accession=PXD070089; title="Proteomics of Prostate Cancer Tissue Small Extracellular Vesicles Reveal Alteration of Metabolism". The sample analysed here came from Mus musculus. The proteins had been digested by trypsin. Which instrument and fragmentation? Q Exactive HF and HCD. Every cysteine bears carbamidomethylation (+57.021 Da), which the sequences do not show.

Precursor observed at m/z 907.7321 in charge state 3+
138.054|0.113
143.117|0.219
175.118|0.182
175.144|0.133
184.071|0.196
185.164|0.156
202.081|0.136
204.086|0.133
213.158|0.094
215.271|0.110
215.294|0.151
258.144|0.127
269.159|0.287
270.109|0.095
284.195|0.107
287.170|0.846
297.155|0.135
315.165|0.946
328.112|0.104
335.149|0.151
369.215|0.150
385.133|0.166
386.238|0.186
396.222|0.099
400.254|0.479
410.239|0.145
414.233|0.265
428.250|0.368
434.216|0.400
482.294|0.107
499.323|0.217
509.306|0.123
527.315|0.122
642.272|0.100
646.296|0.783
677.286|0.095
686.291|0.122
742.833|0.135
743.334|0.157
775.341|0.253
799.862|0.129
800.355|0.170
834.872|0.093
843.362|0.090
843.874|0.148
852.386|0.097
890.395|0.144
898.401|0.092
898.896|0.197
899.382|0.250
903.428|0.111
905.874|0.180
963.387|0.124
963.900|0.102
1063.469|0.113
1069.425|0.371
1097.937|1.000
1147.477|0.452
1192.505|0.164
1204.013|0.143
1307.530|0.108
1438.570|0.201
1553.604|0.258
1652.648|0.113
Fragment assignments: 175.118 [y1]; 335.149 [y2]; 434.216 [y3]; 646.296 [y5]; 775.341 [y6]; 903.428 [y7]; 1063.469 [y8]; 1192.505 [y9]; 1307.530 [y10]; 1438.570 [y11]; 1553.604 [y12]; 1652.648 [y13]; 905.874 [y15^2]; 963.387 [y16^2]; 1069.425 [y18^2]; 1097.937 [y19^2]; 1147.477 [y20^2]; 1204.013 [y21^2]; 202.081 [b3]; 315.165 [b4]; 428.250 [b5]; 527.315 [b6]; 184.071 [b3-H2O]; 297.155 [b4-H2O]; 410.239 [b5-H2O]; 509.306 [b6-H2O]; 287.170 [a4]; 400.254 [a5]; 499.323 [a6]; 185.164 [int. IV-CO]; 213.158 [int. IV]; 258.144 [int. KE]; 270.109 [int. GPD]; 284.195 [int. GII]; 328.112 [int. PDD]; 385.133 [int. GPDD]
Proposed peptides:
- GSGIIVGPDDSAVDMDECKEPDVCR | secure
PTMs: only the fixed ones | Monoisotopic mass: 2720.1728 Da | Error: +0.6 ppm | Backbone bonds with an ion: 19 of 24 | From protein: Fibrillin-1 (Fbn1, Q61554) | Location: 2116-2140 | Protein's organism: Mus musculus | Measured neutral mass: 2720.174 Da | Specificity: one end was not made by the enzyme | Stretches of unproven order: G1-G3, P8-D9, S11-A12, P21-D22